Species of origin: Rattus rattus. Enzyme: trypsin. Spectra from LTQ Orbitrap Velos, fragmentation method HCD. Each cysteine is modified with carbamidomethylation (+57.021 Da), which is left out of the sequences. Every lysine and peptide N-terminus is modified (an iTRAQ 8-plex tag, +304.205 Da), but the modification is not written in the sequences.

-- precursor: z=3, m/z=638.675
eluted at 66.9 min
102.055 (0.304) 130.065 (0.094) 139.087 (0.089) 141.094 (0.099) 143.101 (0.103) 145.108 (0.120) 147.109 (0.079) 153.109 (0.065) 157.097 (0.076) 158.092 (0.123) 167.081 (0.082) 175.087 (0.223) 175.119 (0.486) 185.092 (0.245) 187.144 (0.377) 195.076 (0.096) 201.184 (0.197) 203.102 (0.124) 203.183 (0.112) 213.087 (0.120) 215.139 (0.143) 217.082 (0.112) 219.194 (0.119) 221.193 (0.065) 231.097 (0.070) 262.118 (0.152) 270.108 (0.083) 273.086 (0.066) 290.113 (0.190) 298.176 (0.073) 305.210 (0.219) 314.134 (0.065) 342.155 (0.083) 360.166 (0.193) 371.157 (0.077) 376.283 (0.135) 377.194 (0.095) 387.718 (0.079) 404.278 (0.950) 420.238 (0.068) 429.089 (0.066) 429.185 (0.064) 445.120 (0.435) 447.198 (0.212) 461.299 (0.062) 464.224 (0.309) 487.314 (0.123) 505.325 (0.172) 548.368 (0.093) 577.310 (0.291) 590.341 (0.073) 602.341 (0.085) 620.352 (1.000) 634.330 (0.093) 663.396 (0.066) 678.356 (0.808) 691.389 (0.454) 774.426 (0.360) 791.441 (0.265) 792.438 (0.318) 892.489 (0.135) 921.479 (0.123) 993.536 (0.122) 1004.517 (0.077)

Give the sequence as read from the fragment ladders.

Precursor at m/z 638.675 and 3+, hence neutral mass 1913.003 Da.

y series, C-terminal end first, starting from the mass of water plus a proton (19.018):
y1 175.119: +156.101 = R
y 377.194: +202.075 = maybe A + M, or D + S; order not shown
y 464.224: +87.030 = S
y 577.310: +113.086 = L/I
y 678.356: +101.046 = T
y 791.441: +113.085 = L/I
y 892.489: +101.048 = T
y 993.536: +101.047 = T
Spacing between the final y ion and MH+: 920.47 = a gap, not read here

We read the b series from the N-terminus, starting from a proton (1.007):
b1 404.278: +403.271 = V with the terminal +304.21
b2 505.325: +101.047 = T
b3 620.352: +115.027 = D
b4 691.389: +71.037 = A
b5 792.438: +101.049 = T
b6 921.479: +129.041 = E

These singly charged ions give only part of the sequence: VTDATETTLTLS[gap 202.075]R. Mass does not tell L from I, so L stands for either.

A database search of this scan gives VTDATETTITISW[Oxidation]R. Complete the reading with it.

202.075 = W[Oxidation] (calculated 202.074)
Total: 1913.005 Da calculated, 1913.003 Da from the precursor.

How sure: 90%
Peak assignments: {"imm(E)": 102.055, "y1-NH3": 158.092, "y1": 175.119, "int. TT-H2O": 185.092, "int. TI-CO": 187.144, "int. TT": 203.102, "int. TE-H2O": 213.087, "int. TI": 215.139, "int. TD": 217.082, "int. TE": 231.097, "int. SW[Oxidation]-CO": 262.118, "int. SW[Oxidation]": 290.113, "intact tag": 305.210, "y2-NH3": 360.166, "a1": 376.283, "y2": 377.194, "b1": 404.278, "y3-NH3": 447.198, "y3": 464.224, "b2-H2O": 487.314, "b2": 505.325, "y4": 577.310, "b3-H2O": 602.341, "b3": 620.352, "a4": 663.396, "y5": 678.356, "b4": 691.389, "b5-H2O": 774.426, "y6": 791.441, "b5": 792.438, "y7": 892.489, "b6": 921.479, "y8": 993.536, "b7-H2O": 1004.517}